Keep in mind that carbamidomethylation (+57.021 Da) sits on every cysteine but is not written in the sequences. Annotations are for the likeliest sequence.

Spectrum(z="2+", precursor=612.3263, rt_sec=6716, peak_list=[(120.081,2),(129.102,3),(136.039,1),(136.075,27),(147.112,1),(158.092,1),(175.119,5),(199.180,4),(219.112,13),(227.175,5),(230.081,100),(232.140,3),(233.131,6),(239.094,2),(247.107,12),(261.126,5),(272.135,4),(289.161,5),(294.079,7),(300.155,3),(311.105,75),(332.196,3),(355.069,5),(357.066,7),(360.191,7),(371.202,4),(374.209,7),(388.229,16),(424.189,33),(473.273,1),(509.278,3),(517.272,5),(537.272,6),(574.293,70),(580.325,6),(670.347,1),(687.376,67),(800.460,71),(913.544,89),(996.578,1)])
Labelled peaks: 175.119 y1; 232.140 y2; 289.161 y3; 388.229 y4; 517.272 y5; 574.293 y6; 687.376 y7; 800.460 y8; 913.544 y9; 311.105 b2; 424.189 b3; 537.272 b4; 158.092 y1-NH3; 272.135 y3-NH3; 371.202 y4-NH3; 670.347 y7-NH3; 996.578 y10-CH4SO; 247.107 b2-CH4SO; 360.191 b3-CH4SO; 473.273 b4-CH4SO; 509.278 a4; 580.325 prec-CH4SO 2+; 199.180 internal-IL-CO; 227.175 internal-IL; 233.131 internal-M[Oxidation]I-CO; 261.126 internal-M[Oxidation]I; 300.155 internal-LGE; 374.209 internal-M[Oxidation]IL; 136.075 Y immonium
Assignment: YM[Oxidation]ILLGEVGGR
Match probability: 0.99
Other candidates: none
Elemental formula: C54H90N14O16S | Mass error: +0.0 ppm | Share of listed intensity explained: 79% | Cleavages seen: 9 of 10 | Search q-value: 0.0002 | Source protein: ATP-citrate synthase (ATP-citrate (Pro-S-)-lyase) (NAMH_0714, B9L917) | Measured neutral mass: 1222.638 Da

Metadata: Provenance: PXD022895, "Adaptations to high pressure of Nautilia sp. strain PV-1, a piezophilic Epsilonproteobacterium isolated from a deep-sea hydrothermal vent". Biological source: Nautilia sp. PV-1. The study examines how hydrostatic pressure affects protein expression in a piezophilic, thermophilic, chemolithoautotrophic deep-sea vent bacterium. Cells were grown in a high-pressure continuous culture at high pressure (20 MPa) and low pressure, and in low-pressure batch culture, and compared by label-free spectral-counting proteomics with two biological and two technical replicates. Experimental condition: strain: PV-1; material: cells; genome: NZ_CP026530. Proteins were subjected to digestion with trypsin. Analysis was carried out on Q Exactive HF.